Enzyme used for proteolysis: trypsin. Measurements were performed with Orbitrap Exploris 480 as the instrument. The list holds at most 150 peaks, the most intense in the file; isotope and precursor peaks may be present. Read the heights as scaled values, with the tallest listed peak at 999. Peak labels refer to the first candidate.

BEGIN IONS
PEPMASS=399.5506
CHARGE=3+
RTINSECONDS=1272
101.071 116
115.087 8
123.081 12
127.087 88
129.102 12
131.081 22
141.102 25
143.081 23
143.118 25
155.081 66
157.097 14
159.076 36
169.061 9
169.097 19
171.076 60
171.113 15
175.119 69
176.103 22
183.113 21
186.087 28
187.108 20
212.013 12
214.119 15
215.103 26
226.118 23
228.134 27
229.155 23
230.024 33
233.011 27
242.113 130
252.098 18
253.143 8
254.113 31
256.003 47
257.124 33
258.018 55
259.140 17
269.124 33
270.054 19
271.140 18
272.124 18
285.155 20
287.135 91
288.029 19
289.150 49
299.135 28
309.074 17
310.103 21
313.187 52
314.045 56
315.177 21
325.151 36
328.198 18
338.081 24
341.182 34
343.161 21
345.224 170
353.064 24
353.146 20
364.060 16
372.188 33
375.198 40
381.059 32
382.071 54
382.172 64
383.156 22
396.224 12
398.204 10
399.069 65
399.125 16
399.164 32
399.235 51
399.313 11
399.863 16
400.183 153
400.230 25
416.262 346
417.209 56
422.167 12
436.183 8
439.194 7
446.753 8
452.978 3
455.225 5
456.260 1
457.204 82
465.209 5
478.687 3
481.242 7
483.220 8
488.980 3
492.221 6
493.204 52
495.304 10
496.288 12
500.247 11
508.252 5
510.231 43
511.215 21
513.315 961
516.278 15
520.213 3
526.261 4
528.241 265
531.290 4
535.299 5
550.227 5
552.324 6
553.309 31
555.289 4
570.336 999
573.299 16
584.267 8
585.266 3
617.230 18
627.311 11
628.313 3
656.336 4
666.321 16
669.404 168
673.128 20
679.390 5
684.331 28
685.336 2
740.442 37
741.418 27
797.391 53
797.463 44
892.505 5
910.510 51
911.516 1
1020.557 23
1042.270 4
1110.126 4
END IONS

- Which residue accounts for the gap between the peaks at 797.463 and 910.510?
  The peaks are 113.047 apart, matching proline (P) with oxidation with residue mass 113.048.

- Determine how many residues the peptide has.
  Its length is 13 residues.

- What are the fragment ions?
  Imm-Q 101.071 | int GP-CO 127.087 | int VG-CO 129.102 | a2 131.081 | int PA-CO 141.102 | int P[Oxidation]G-CO 143.081 | int AV-CO 143.118 | int GP 155.081 | int VG 157.097 | b2 159.076 | int PA 169.097 | int P[Oxidation]G 171.076 | int AV 171.113 | y1 175.119 | int GQ 186.087 | int QP[Oxidation]-CO 214.119 | int GPA 226.118 | int GAV 228.134 | int QP[Oxidation] 242.113 | a3 259.140 | b3-H2O 269.124 | int GAVG 285.155 | b3 287.135 | int GQP[Oxidation] 299.135 | y3-NH3 328.198 | int P[Oxidation]GAV 341.182 | y3 345.224 | b4-H2O 382.172 | b4-NH3 383.156 | int P[Oxidation]GAVG 398.204 | y4 416.262 | b5-H2O 439.194 | b5 457.204 | y5-NH3 496.288 | a6 500.247 | b6-H2O 510.231 | b6-NH3 511.215 | y5 513.315 | b6 528.241 | y6-NH3 553.309 | y6 570.336 | b7 627.311 | b7 isotope 628.313 | a8 656.336 | b8-H2O 666.321 | y7 669.404 | b8 684.331 | b8 isotope 685.336 | y8 740.442 | y9 797.463 | y10 910.510 | y10 isotope 911.516

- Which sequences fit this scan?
  TGQP[Oxidation]GAVGPAGIR (90%)

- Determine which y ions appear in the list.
  y1, y3, y4, y5, y6, y7, y8, y9 and y10.

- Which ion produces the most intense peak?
  The ion observed at m/z 570.336 is y6. It represents the last 6 residues (GPAGIR), charge 1+.

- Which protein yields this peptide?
  Collagen type I alpha 2 chain (COL1A2, A0A8C6E6G6, Moschus moschiferus), residues 1066 to 1078.

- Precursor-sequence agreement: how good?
  Calc. m/z 399.5509, error -0.8 ppm.